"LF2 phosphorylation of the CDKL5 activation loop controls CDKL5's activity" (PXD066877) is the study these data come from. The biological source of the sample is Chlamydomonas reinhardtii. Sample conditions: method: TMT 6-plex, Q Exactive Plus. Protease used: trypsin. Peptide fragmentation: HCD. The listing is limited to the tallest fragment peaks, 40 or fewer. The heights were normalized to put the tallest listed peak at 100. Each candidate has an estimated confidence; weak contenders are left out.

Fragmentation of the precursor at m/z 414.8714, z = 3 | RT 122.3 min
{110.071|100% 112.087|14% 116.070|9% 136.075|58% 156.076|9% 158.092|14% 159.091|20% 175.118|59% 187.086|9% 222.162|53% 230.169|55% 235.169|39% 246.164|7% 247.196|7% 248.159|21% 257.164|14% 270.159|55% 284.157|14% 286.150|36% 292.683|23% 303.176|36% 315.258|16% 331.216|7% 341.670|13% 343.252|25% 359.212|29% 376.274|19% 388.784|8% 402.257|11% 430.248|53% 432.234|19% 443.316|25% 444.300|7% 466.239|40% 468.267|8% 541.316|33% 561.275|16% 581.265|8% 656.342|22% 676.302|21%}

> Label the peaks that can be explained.
mz,ion
175.118,y1
432.234,y3
561.275,y4
676.302,y5
359.212,b1
430.248,b2
284.157,b3 2+
341.670,b4 2+
158.092,y1-NH3
331.216,a1
402.257,a2
110.071,H immonium
112.087,R-NH3 immonium
159.091,W immonium
230.169,intact tag

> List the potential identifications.
(+229.16)-EAHDEAWR
Assignment confidence: 0.90
Lower-ranked matches: n/a

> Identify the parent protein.
Uncharacterized protein (CHLRE_12g511300v5, A0A2K3D2J5), residues 354 to 361.

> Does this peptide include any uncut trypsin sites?
None present.

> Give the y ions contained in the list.
y1, y3, y4 and y5.